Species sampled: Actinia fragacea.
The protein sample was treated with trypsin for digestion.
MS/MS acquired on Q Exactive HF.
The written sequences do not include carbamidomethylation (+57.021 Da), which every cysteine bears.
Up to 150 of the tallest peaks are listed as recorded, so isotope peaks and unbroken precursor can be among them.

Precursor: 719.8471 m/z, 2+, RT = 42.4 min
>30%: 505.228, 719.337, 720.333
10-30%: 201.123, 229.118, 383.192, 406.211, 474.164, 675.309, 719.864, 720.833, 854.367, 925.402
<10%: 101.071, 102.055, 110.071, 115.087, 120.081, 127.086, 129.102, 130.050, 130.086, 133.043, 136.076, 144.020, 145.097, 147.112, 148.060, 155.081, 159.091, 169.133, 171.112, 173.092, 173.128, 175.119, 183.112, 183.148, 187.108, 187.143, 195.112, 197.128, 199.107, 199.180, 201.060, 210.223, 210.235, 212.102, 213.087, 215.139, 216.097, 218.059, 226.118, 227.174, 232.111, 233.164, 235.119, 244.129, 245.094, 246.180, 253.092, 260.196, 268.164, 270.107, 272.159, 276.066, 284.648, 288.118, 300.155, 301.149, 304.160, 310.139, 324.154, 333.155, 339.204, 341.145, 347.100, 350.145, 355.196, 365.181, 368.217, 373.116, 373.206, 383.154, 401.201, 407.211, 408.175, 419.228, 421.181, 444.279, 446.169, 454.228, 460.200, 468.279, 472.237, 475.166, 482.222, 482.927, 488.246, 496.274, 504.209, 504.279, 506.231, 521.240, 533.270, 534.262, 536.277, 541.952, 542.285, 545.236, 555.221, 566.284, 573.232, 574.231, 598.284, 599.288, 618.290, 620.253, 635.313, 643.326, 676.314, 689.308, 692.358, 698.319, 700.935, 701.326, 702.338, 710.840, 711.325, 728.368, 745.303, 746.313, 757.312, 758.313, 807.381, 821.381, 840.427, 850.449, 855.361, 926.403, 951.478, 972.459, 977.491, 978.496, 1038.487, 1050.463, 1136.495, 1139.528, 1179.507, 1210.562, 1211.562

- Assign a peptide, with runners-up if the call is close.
  LDATIAPHDPPYE - 0.99

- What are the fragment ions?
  {"505.228": "y4", "229.118": "b2", "854.367": "y7", "201.123": "a2", "925.402": "y8", "383.192": "b4-H2O", "350.145": "internal PHD", "506.231": "y4 13C", "757.312": "y6", "136.076": "immonium Y", "272.159": "a3", "300.155": "b3", "408.175": "y3", "1038.487": "y9", "401.201": "b4", "148.060": "y1", "102.055": "immonium E", "270.107": "internal DAT-H2O", "1139.528": "y10", "1210.562": "y11", "421.181": "internal APHD", "926.403": "y8 13C", "620.253": "y5", "110.071": "immonium H", "496.274": "b5-H2O", "288.118": "internal DAT", "1211.562": "y11 13C", "758.313": "y6 13C", "373.206": "a4", "710.840": "parent-H2O 2+", "130.050": "y1-H2O", "310.139": "internal DPP", "711.325": "parent-NH3 2+"}

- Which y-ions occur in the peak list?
  y1, y3, y4, y5, y6, y7, y8, y9, y10 and y11.

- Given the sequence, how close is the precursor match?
  With a calculated m/z of 719.8461, the error comes to +1.4 ppm.